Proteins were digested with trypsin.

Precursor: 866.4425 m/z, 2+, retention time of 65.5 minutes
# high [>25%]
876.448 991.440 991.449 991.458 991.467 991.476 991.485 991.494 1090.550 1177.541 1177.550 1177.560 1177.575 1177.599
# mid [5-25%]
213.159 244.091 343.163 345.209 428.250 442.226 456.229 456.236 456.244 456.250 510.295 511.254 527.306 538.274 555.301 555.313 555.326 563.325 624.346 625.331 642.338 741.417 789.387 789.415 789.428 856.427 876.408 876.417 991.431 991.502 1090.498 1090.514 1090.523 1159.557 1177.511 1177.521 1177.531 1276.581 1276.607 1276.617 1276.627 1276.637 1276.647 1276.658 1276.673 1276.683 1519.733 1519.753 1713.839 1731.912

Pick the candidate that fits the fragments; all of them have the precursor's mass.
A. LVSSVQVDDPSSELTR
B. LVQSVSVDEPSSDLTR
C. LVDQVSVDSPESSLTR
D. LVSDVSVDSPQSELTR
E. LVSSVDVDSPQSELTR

Select C (LVDQVSVDSPESSLTR). The b and y ion matches total 3 for A, 3 for B, 14 for C, 2 for D and 2 for E.

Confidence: 0.99
Labelled peaks: 213.159 b2; 343.163 internal VDQ; 428.250 a4; 456.244 b4; 555.313 b5; 563.325 y5; 624.346 b6-H2O; 625.331 b6-NH3; 642.338 b6; 741.417 b7; 789.415 y7; 856.427 b8; 876.448 y8; 991.467 y9; 1090.550 y10; 1159.557 y11-H2O; 1177.575 y11; 1276.637 y12; 1519.733 y14